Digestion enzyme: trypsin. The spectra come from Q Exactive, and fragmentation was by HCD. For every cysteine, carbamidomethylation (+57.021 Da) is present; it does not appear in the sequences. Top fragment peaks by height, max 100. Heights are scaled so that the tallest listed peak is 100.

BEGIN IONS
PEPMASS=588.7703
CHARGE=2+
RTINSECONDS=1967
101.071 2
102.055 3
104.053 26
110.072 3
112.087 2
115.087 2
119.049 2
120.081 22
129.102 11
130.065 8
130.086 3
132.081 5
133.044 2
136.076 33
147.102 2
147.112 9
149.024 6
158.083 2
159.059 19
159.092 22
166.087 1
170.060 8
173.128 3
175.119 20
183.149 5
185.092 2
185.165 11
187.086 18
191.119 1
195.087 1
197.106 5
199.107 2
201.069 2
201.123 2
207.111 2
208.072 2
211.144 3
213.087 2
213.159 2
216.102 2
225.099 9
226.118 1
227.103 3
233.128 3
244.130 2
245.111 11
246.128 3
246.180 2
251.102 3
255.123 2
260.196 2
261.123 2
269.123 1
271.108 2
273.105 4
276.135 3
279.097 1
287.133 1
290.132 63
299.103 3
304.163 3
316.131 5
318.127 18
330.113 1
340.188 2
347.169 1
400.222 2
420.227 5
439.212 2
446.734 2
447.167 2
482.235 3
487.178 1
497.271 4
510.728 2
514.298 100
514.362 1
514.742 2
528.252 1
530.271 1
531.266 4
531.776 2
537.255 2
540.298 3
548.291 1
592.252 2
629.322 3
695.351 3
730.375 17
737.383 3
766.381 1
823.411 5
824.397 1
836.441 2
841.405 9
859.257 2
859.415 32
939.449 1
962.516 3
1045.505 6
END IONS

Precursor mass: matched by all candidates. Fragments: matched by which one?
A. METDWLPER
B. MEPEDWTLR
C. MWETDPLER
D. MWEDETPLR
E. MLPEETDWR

MWETDPLER (C). Matches (b and y ions) = 4 for A, 3 for B, 9 for C, 6 for D and 2 for E.

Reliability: almost certain, 99%
Interpreted peaks:
m/z 102.055: imm E
m/z 104.053: imm M
m/z 112.087: imm R-NH3
m/z 159.092: imm W
m/z 175.119: y1+
m/z 183.149: internal PL-CO
m/z 185.092: internal DP-CO
m/z 211.144: internal PL
m/z 213.087: internal DP
m/z 287.133: y2-NH3+
m/z 290.132: a2+
m/z 304.163: y2+
m/z 316.131: internal WE
m/z 318.127: b2+
m/z 340.188: internal PLE
m/z 400.222: y3-NH3+
m/z 447.167: b3+
m/z 497.271: y4-NH3+
m/z 514.298: y4+
m/z 514.742: y8-NH3++
m/z 629.322: y5+
m/z 730.375: y6+
m/z 841.405: y7-H2O+
m/z 859.415: y7+
m/z 1045.505: y8+